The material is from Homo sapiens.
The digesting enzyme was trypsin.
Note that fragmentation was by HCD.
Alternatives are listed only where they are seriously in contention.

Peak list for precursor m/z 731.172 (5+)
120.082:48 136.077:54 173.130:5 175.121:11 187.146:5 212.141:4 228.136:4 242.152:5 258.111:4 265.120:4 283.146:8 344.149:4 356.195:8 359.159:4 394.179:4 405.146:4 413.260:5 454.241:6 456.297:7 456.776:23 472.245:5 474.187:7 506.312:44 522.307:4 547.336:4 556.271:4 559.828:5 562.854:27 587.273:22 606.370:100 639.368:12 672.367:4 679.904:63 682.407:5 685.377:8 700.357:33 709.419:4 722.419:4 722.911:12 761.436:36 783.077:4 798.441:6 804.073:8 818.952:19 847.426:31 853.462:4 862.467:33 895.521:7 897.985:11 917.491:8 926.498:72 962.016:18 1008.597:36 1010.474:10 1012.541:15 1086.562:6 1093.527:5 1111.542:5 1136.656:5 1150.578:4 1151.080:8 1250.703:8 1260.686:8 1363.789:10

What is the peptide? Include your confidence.
- DKDDILFYTLQEM[+15.9949]TAGASDYFSLVSVNRPALR, probability 0.99

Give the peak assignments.
- 120.082: imm. F
- 136.077: imm. Y
- 175.121: y1+
- 242.152: internal-LQ
- 258.111: internal-QE
- 265.120: internal-YT
- 344.149: internal-DDI
- 359.159: b3+
- 405.146: internal-QEM[+15.9949]
- 413.260: y7++
- 456.297: y4+
- 456.776: y8++
- 472.245: internal-KDDI
- 474.187: b4+
- 506.312: y9++
- 556.271: b9++
- 562.854: y10++
- 587.273: b5+
- 606.370: y11++
- 672.367: a6+
- 679.904: y12++
- 700.357: b6+
- 709.419: y6-NH3+
- 761.436: y13++
- 818.952: y14++
- 847.426: b7+
- 853.462: y15-H2O++
- 862.467: y15++
- 895.521: y8-NH3+
- 897.985: y16++
- 917.491: y17-H2O++
- 926.498: y17++
- 962.016: y18++
- 1012.541: y19++
- 1093.527: b9-H2O+
- 1111.542: b9+
- 1150.578: y21++
- 1151.080: y21++ 13C

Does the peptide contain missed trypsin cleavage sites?
1, C-terminal to K2.

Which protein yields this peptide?
Cadherin-related family member 5 (CDHR5, Q9HBB8), residues 155 to 186.

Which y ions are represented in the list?
y1, y4, y7, y8, y9, y10, y11, y12, y13, y14, y15, y16, y17, y18, y19 and y21.